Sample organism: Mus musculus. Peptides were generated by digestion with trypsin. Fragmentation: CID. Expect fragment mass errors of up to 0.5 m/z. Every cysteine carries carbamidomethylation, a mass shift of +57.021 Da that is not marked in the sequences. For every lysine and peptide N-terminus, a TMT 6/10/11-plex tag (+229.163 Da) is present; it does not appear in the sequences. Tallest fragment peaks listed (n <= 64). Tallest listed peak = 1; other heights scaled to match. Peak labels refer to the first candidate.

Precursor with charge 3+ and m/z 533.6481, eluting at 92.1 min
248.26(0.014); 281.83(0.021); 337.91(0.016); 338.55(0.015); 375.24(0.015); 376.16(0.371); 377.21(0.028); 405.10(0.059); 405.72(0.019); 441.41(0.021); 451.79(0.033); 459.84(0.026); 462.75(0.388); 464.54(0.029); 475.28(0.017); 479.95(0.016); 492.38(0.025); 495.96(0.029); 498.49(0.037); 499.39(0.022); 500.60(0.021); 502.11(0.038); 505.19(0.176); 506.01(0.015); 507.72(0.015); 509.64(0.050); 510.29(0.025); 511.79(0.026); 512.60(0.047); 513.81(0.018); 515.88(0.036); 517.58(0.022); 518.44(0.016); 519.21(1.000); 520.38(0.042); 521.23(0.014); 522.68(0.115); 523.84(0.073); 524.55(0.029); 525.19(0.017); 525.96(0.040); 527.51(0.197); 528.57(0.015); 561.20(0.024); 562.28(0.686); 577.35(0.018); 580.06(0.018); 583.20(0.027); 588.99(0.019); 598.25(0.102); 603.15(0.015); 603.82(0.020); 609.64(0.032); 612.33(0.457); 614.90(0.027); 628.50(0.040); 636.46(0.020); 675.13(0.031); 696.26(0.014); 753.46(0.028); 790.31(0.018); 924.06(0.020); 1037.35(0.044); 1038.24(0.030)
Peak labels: y(1) at 376.16; y(1) 13C at 377.21; b(5)^2 at 405.10; b(6)^2 at 462.75; y(6)^2 at 509.64; b(7)^2 at 519.21; p-18^3 at 527.51; y(2) at 562.28; b(8)^2 at 612.33; b(7) at 1037.35; b(7) 13C at 1038.24
What it could be: {"HITVEDLWK": "confident"}
Modifications: only the fixed ones | Molecular formula: C69[13C]8H121N15[15N]2O19 | Mass error: -0.6 ppm | Intensity explained: 67% | Bond coverage: 5 of 8 | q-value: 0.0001